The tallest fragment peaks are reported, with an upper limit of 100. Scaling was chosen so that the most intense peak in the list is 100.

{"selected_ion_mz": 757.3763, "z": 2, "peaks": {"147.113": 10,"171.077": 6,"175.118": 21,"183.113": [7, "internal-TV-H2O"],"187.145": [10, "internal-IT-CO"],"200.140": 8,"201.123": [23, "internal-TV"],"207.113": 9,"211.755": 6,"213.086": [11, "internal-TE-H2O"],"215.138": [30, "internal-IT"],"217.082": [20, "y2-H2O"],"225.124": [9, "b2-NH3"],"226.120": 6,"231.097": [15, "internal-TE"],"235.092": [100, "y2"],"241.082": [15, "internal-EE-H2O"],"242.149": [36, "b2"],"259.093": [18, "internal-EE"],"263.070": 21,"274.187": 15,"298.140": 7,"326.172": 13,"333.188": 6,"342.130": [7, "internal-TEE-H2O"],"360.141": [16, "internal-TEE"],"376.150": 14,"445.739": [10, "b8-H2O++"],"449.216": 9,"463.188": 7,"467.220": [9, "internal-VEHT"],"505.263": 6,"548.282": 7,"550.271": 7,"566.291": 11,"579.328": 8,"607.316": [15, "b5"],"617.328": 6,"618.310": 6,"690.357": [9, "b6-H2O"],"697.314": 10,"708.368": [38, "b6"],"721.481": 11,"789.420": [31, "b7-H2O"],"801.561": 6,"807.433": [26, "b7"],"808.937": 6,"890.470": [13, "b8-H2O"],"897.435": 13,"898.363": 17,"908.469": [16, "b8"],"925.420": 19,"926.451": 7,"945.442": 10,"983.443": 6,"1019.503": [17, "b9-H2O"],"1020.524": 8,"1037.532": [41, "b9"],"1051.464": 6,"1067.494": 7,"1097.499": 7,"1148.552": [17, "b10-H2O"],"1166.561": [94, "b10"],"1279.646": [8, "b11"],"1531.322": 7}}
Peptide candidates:
#1 LQVEHTVTEEITD, high
Modifications: none
Chemical formula: C64H104N16O26
Precursor mass error: +4.8 ppm
Explained intensity: 65%
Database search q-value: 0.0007
Neutral mass: 1512.738 Da
Termini: one end was not made by the enzyme
Residues the ladder does not order: L1-Q2, V3-H5, T12-D13

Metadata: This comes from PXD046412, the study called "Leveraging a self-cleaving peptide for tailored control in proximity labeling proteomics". The sample comes from Homo sapiens. Conditions of this sample: material: cells; extract: streptavidin pull-down of biotinylated proteins. Cleaved with trypsin. The spectra were recorded on Q Exactive HF. Note that fragments of known charge are reported as if singly charged.